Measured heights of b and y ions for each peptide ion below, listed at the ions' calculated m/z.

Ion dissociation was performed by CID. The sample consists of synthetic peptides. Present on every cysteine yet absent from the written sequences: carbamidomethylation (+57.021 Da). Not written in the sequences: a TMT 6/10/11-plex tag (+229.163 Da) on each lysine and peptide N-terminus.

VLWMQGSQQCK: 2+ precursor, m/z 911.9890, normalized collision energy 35
329.239 = 54 b1
376.276 = 16 y1
442.323 = 74 b2
536.306 = 34 y2
598.292 = 3 y8++
628.402 = 77 b3
664.365 = 27 y3
691.331 = 1 y9++
747.873 = 2 y10++
759.443 = 56 b4
792.424 = 21 y4
879.456 = 31 y5
887.501 = 56 b5
936.477 = 100 y6
944.523 = 18 b6
1031.555 = 15 b7
1064.536 = 61 y7
1159.613 = 14 b8
1195.576 = 97 y8
1287.672 = 16 b9
1381.655 = 73 y9
1447.702 = 9 b10
1494.740 = 62 y10

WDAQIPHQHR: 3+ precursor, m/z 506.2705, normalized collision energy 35
175.119 = 8 y1
289.151 = 18 y4++
312.178 = 7 y2
337.678 = 62 y5++
394.220 = 9 y6++
416.250 = 3 b1
440.236 = 25 y3
458.249 = 2 y7++
493.768 = 57 y8++
531.276 = 37 b2
539.288 = 12 b7++
577.295 = 17 y4
602.314 = 18 b3
603.317 = 18 b8++
671.846 = 29 b9++
674.348 = 100 y5
730.372 = 63 b4
787.432 = 4 y6
843.456 = 38 b5

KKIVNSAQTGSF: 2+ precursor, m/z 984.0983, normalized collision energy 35
587.428 = 8 b1
679.460 = 24 b6++
697.315 = 1 y7
714.979 = 30 b7++
779.008 = 100 b8++
811.358 = 3 y8
829.532 = 31 b9++
858.043 = 53 b10++
901.559 = 86 b11++
910.427 = 24 y9
944.686 = 15 b2
1057.770 = 11 b3
1156.839 = 17 b4
1270.881 = 7 b5
1357.913 = 4 b6
1380.768 = 5 y11
1428.951 = 8 b7
1557.009 = 3 b8